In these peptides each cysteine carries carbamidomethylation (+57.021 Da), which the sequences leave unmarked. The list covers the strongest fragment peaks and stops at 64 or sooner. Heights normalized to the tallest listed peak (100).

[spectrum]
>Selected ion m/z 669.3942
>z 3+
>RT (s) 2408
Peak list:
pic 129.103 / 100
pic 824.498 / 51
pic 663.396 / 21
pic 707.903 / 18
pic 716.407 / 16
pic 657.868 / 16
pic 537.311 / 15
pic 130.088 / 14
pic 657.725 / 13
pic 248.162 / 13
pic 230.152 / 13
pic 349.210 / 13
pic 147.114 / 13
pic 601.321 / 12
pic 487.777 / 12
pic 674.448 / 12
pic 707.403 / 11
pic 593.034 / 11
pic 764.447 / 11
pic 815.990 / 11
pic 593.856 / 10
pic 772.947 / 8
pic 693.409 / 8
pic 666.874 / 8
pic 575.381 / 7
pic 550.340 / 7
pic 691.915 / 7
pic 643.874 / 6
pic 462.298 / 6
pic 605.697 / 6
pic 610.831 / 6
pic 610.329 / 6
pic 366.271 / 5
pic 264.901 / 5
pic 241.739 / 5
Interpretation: ETKPVEREIHLVIITTK [almost certain, 99%]
Modifications: none
Molecular formula: C90H156N24O27
Theoretical neutral mass: 2005.1572 Da
Precursor error: +1.8 ppm
Matched intensity: 78%
Cleavages seen: 8 of 16
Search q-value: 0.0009
Protein: Protein 4.1 homolog isoform X1 (LOC113494423, A0A7E5VJS5)
Residues: 1776-1792
Measured neutral mass: 2005.161 Da
Order not shown by the fragments: E1-K3, P4-H10
Peak identities:
147.114,y_1
248.162,y_2
349.210,y_3
462.298,y_4
575.381,y_5
674.448,y_6
824.498,y_14(2+)
610.329,b_10(2+)
666.874,b_11(2+)
716.407,b_12(2+)
772.947,b_13(2+)
129.103,y_1-18
130.088,y_1-17
230.152,y_2-18
815.990,y_14-17(2+)
537.311,b_5-18
601.321,b_10-18(2+)
657.868,b_11-18(2+)
707.403,b_12-18(2+)
707.903,b_12-17(2+)
663.396,precursor-18(3+)
610.831,b_10(2+)+i

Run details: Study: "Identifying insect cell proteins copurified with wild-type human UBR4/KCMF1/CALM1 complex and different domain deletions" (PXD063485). Biological source: Trichoplusia ni. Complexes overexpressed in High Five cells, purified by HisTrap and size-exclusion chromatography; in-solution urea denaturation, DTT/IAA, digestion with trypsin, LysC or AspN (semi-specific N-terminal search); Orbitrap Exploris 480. Sample details: strain: High Five cells; material: purified recombinant human UBR4/KCMF1/CALM1 complex with copurified insect proteins; extract: HisTrap affinity and size-exclusion purification. Protein digestion was performed with trypsin. Acquisition: HCD on Orbitrap Exploris 480.